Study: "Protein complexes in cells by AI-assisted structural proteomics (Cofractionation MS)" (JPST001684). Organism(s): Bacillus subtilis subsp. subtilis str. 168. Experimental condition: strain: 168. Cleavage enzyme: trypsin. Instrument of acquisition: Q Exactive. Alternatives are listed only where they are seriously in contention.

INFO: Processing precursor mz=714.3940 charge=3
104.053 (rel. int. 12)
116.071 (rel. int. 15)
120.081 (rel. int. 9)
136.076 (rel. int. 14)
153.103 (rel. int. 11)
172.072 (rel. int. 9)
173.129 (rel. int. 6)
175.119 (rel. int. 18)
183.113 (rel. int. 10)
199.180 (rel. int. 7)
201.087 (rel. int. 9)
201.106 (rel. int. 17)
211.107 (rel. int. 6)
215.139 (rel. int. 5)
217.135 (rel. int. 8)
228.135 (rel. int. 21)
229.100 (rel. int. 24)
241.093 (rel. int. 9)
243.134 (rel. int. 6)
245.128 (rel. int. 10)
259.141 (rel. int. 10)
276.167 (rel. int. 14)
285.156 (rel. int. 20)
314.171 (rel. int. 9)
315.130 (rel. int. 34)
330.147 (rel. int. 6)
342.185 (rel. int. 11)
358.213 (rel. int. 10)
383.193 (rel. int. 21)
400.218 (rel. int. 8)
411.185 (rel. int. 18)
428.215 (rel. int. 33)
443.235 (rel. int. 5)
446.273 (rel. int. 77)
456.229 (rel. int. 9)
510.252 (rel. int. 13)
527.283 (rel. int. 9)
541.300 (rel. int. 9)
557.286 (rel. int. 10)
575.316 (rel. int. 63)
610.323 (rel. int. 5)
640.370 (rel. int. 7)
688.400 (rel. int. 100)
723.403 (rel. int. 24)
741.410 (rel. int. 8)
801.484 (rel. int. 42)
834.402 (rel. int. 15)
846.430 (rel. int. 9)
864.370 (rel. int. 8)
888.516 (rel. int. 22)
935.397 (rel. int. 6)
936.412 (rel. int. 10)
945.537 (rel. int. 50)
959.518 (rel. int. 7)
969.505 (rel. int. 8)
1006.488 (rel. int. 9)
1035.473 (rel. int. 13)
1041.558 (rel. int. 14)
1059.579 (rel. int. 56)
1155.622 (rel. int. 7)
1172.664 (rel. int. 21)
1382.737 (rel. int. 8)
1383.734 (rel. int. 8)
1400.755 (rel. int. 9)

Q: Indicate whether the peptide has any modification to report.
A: Yes, methylation on E4.

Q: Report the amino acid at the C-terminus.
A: Arginine, i.e. R.

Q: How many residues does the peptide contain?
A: A total of 20 residues.

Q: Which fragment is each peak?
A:
- imm. M, 104.053
- internal NG, 172.072
- y1, 175.119
- internal GE[Methyl], 201.087
- internal PM-CO, 201.106
- b2-NH3, 211.107
- internal IT, 215.139
- b2, 228.135
- internal PM, 229.100
- internal LE, 243.134
- y2-NH3, 259.141
- y2, 276.167
- b3, 285.156
- internal GE[Methyl]I, 314.171
- internal NGE[Methyl], 315.130
- internal TPM, 330.147
- internal PML, 342.185
- a4, 400.218
- b4-NH3, 411.185
- b4, 428.215
- internal TPML, 443.235
- y4, 446.273
- internal PMLN, 456.229
- b5, 541.300
- y5, 575.316
- b6, 640.370
- y6, 688.400
- b7-H2O, 723.403
- b7, 741.410
- y7, 801.484
- y8, 888.516
- y9, 945.537
- b9, 969.505
- y10, 1059.579
- y11, 1172.664
- y13-H2O, 1382.737
- y13-NH3, 1383.734
- y13, 1400.755

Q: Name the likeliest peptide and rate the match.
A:
* INGE[Methyl]IVTPMLNGSILEGITR: very likely, 90%